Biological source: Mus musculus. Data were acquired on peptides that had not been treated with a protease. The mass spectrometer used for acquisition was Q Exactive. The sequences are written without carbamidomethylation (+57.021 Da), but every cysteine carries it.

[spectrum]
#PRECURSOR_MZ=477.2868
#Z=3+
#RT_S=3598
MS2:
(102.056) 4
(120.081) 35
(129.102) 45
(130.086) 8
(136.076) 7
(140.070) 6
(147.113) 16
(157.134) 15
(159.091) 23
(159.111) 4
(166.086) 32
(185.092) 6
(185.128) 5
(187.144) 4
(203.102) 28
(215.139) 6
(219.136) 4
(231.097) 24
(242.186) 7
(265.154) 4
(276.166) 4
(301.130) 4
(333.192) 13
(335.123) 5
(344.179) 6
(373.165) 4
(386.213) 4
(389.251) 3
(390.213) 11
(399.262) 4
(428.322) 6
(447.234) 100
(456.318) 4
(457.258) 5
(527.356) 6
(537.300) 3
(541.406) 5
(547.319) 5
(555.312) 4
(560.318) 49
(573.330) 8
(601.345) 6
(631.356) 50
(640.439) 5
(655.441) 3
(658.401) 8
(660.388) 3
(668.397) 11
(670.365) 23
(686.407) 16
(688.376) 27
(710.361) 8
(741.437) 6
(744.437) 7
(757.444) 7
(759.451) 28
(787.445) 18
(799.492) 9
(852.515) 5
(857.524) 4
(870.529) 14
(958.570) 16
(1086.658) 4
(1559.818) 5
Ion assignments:
ion	m/z
y4	447.23
y6	631.36
y5	560.32
y1-H2O	129.10
a2	203.10
b2	231.10
Imm-W	159.09
y1	147.11
y9	958.57
b6	686.41
int. LA-CO	157.13
b8	870.53
y2	333.19
b6-H2O	668.40
y3	390.21
b7	799.49
y1-NH3	130.09
int. LK	242.19
y7	744.44
int. TL	215.14
b3	344.18
int. LA	185.13
b8-H2O	852.52
int. GGW	301.13
int. TLLA	399.26
y8	857.52
int. TL-CO	187.14
Imm-E	102.06
int. LKTL	456.32
b5-H2O	555.31
y10	1086.66
Suggested sequence: TELKTLLAIGGWK (confidence 99%)
Precursor error: +3.2 ppm | Explained intensity: 63% | Bond coverage: 11 of 12 | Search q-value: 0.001 | Measured neutral mass: 1428.839 Da | Stretches of unproven order: T1-E2